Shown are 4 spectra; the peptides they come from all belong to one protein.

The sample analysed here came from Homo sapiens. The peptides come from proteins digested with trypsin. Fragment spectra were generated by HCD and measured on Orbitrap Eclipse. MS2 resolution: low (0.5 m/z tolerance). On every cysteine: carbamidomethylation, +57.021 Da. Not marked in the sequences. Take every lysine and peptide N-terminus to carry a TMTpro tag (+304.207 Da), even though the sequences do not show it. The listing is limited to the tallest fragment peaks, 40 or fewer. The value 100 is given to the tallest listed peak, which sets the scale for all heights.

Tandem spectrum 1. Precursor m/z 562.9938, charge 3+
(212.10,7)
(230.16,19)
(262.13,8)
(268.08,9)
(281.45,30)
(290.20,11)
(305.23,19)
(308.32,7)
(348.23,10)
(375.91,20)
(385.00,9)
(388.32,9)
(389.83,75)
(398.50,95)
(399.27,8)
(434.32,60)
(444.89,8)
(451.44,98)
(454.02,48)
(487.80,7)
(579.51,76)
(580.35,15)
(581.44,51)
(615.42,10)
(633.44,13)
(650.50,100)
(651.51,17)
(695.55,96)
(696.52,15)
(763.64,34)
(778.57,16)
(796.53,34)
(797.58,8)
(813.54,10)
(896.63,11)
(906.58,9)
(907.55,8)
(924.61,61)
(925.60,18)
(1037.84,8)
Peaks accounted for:
* 451.44 = y1
* 579.51 = y2
* 290.20 = y2^2
* 650.50 = y3
* 763.64 = y4
* 434.32 = b1
* 581.44 = b2
* 695.55 = b3
* 796.53 = b4
* 924.61 = b5
* 633.44 = y3-NH3
* 487.80 = y6-H2O^2
* 778.57 = b4-H2O
* 389.83 = b4-H2O^2
* 906.58 = b5-H2O
* 454.02 = b5-H2O^2
* 580.35 = y2 M+1
* 651.51 = y3 M+1
* 696.52 = b3 M+1
* 797.58 = b4 M+1
* 925.60 = b5 M+1
Call: EFNTQLAQK
Match confidence: 0.99

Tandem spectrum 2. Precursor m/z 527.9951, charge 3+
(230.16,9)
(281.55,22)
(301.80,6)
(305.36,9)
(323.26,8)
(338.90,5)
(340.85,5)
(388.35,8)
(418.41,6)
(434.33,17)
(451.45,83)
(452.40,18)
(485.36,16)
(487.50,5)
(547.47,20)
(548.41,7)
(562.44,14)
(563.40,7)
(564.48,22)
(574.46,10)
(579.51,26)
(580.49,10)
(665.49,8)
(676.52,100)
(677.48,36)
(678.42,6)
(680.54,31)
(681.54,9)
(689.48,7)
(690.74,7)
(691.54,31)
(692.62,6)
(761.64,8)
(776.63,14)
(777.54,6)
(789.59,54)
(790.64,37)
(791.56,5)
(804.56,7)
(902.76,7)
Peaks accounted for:
* 451.45 = y1
* 579.51 = y2
* 680.54 = y3
* 340.85 = y3^2
* 434.33 = b1
* 547.47 = b2
* 676.52 = b3
* 789.59 = b4
* 902.76 = b5
* 562.44 = y2-NH3
* 776.63 = y4-NH3
* 388.35 = y4-H2O^2
* 452.40 = y1 M+1
* 548.41 = b2 M+1
* 563.40 = y2-NH3 M+1
* 580.49 = y2 M+1
* 677.48 = b3 M+1
* 681.54 = y3 M+1
* 777.54 = y4-NH3 M+1
Call: EIEILTQK
Match confidence: 0.99

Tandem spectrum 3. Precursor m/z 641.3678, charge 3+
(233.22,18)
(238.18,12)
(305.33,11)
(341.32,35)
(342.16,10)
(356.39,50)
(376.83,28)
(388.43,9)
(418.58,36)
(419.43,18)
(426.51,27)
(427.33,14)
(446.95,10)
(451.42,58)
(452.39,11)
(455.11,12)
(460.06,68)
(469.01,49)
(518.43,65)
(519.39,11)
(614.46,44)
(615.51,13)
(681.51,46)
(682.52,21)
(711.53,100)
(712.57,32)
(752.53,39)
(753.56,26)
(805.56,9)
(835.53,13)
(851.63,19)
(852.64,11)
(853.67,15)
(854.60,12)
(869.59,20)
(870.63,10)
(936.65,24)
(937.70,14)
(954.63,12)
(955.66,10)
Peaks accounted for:
* 451.42 = y1
* 614.46 = y2
* 711.53 = y3
* 356.39 = y3^2
* 869.59 = y5
* 518.43 = b2
* 681.51 = b3
* 341.32 = b3^2
* 376.83 = b4^2
* 853.67 = b5
* 954.63 = b6
* 851.63 = y5-H2O
* 835.53 = b5-H2O
* 936.65 = b6-H2O
* 469.01 = b6-H2O^2
* 752.53 = b4 or y11^2
* 452.39 = y1 M+1
* 519.39 = b2 M+1
* 615.51 = y2 M+1
* 682.52 = b3 M+1
* 712.57 = y3 M+1
* 852.64 = y5-H2O M+1
* 870.63 = y5 M+1
* 937.70 = b6-H2O M+1
Call: NVYATTVGTPYK
Match confidence: 0.99

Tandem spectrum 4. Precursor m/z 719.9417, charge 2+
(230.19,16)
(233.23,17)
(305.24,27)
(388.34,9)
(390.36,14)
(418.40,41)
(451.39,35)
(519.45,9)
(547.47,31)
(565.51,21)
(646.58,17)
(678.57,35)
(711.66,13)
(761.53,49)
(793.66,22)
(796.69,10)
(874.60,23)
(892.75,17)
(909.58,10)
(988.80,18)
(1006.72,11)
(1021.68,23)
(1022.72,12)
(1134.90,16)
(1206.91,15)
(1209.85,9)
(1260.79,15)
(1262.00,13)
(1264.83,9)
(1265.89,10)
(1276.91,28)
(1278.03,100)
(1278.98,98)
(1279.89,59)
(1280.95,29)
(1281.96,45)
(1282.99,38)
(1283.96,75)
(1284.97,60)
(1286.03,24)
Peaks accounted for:
* 451.39 = y1
* 565.51 = y2
* 678.57 = y3
* 793.66 = y4
* 892.75 = y5
* 1021.68 = y6
* 418.40 = b1
* 547.47 = b2
* 646.58 = b3
* 761.53 = b4
* 874.60 = b5
* 988.80 = b6
* 388.34 = y4-H2O^2
* 390.36 = a1
* 519.45 = a2
* 1022.72 = y6 M+1
Call: LEVDLNK
Match confidence: 0.99

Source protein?
Golgin subfamily A member 4 (GOLGA4, Q13439).